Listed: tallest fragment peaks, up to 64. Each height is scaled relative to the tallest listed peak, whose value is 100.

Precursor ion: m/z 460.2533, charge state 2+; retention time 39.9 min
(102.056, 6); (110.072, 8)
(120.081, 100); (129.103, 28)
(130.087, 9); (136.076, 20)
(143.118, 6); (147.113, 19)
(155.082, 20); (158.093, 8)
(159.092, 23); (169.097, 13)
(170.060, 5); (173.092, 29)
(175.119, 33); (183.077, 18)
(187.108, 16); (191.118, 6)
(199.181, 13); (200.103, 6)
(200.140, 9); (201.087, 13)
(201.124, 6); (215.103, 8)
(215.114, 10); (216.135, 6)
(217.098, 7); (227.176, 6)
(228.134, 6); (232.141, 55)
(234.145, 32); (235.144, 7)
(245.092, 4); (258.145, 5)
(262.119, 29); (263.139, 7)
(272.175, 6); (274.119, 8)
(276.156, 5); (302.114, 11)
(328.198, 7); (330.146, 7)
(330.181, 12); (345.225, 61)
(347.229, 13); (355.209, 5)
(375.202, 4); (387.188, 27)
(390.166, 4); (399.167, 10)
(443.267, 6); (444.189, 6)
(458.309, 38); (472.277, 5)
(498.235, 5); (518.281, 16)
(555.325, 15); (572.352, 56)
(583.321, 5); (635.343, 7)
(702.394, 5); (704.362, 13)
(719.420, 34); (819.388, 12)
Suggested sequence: EAFNIIGR
Confidence in the match: 0.99
Close rivals: none close
Modified residues: none
Formula: C41H66N12O12
Backbone bonds with an ion: 6 of 7
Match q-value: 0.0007
Source protein: GPI-anchor transamidase component PIGS (PIGS, Q96S52)
Protein positions: 177-184
Species: Homo sapiens
Neutral mass: 918.492 Da
Annotated peaks:
175.119 → y1
232.141 → y2
345.225 → y3
458.309 → y4
572.352 → y5
719.420 → y6
201.087 → b2
158.093 → y1-NH3
215.114 → y2-NH3
328.198 → y3-NH3
555.325 → y5-NH3
702.394 → y6-NH3
183.077 → b2-H2O
330.146 → b3-H2O
444.189 → b4-H2O
102.056 → a1
173.092 → a2
199.181 → internal II-CO
200.140 → internal NI-CO
227.176 → internal II
228.134 → internal NI
262.119 → internal FN
375.202 → internal FNI
120.081 → imm. F

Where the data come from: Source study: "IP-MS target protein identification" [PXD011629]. Peptides were generated by digestion with trypsin. Fragmented using HCD.